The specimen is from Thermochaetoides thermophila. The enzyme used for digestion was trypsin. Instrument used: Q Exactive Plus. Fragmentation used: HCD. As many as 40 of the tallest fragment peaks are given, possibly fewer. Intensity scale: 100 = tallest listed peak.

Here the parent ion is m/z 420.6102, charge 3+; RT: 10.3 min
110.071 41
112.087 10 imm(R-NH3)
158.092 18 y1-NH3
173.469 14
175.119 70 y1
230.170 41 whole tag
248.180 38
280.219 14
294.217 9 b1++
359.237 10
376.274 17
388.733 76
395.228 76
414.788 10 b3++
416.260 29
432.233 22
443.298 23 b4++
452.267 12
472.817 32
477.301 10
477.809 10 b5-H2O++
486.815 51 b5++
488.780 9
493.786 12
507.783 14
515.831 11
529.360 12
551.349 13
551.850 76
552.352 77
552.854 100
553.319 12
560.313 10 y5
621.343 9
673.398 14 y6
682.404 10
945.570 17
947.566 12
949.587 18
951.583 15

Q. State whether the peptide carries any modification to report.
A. Yes. What should be reported: a TMT 6/10/11-plex tag on the N-terminus and a TMT 6/10/11-plex tag on K1.

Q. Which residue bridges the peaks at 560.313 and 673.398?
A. A gap of 113.085 fits leucine or isoleucine (L/I), residue mass 113.084.

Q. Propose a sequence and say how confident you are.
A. (tmt)-K(tmt)IQGSIR
Estimated confidence: 99%

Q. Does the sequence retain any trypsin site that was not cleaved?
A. The sequence shows 1: after K1.

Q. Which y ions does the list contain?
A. y1, y5 and y6.